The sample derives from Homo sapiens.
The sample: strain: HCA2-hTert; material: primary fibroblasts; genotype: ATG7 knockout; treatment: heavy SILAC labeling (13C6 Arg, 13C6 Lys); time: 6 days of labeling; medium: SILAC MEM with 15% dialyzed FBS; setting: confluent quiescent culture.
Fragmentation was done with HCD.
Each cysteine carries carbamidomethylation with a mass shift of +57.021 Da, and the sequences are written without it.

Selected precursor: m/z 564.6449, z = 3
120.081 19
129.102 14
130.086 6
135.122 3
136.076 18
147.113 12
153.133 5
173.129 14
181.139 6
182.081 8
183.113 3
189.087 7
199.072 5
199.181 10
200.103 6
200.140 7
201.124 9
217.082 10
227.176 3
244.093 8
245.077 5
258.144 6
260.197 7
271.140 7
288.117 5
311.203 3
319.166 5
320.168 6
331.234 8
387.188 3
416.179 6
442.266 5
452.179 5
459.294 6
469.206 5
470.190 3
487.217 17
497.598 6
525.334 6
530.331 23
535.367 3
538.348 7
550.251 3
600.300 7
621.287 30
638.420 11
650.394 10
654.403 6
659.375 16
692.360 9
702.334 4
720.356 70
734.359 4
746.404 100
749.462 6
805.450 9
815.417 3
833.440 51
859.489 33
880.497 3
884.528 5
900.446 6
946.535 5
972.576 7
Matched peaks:
129.102	y1-H2O
130.086	y1-NH3
136.076	imm. Y
147.113	y1
173.129	int IS-CO
183.113	int IS-H2O
189.087	int SE-CO
199.072	int SE-H2O
199.181	int LI-CO
200.103	int AQ
201.124	int IS
217.082	int SE
227.176	int LI
258.144	b2
260.197	y2
271.140	int AQA
288.117	int SEA
331.234	y3
387.188	b3
416.179	int SEAQ
442.266	y4-NH3
459.294	y4
530.331	y5
550.251	b4
621.287	b5
659.375	y6
692.360	a6
720.356	b6
746.404	y7
805.450	a7
833.440	b7
859.489	y8
972.576	y9
Shortlist:
  KEEYAVLISEAQAIK (near certain, 99%)
Modified residues: none
Chemical formula: C76H126N18O25
Calculated mass: 1690.9142 Da
Error: -0.8 ppm
Organism: Homo sapiens
Precursor neutral mass: 1690.913 Da